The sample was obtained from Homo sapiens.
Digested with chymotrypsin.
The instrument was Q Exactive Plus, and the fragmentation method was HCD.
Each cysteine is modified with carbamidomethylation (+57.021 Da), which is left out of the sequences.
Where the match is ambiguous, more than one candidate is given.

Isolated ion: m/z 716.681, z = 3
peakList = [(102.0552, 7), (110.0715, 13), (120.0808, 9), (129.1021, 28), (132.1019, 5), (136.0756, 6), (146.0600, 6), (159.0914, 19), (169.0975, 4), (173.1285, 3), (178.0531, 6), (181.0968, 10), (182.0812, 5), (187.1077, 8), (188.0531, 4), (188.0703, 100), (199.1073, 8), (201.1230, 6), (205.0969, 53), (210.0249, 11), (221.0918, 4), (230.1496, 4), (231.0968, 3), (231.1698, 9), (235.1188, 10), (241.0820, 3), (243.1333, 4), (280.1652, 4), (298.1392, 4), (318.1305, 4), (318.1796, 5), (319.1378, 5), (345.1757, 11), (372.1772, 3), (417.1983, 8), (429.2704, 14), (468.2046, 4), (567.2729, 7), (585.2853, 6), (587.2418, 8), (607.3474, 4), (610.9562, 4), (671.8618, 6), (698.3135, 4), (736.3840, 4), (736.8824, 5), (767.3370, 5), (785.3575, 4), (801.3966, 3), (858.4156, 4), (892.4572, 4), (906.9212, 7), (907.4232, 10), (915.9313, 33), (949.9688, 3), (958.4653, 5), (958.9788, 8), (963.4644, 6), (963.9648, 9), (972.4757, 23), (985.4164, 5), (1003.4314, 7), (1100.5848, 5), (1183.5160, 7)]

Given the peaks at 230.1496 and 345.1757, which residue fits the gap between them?
The step is 115.0261; aspartate (D) has residue mass 115.0269 and matches it.

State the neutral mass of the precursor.
Subtract 1.00728 from the m/z and multiply the result by 3: 2147.021 Da.

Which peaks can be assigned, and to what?
205.0969 = y1+, 318.1796 = y2+, 230.1496 = b2+, 345.1757 = b3+, 1100.5848 = b10+, 607.3474 = b11++, 671.8618 = b12++, 736.3840 = b13++, 858.4156 = b15++, 915.9313 = b16++, 972.4757 = b17++, 906.9212 = b16-H2O++, 907.4232 = b16-NH3++, 963.4644 = b17-H2O++, 963.9648 = b17-NH3++, 372.1772 = int LEE, 102.0552 = E immonium, 159.0914 = W immonium, 736.8824 = b13++ iso1

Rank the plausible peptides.
KTDGKEKEAILEEEDDLW
Estimated probability: 99%
Other contenders: -

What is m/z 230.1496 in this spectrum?
The ion at m/z 230.1496 is b2+, corresponding to the first 2 residues (KT), charge 1+.

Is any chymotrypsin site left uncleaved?
Uncut after L11 and L17; total 2.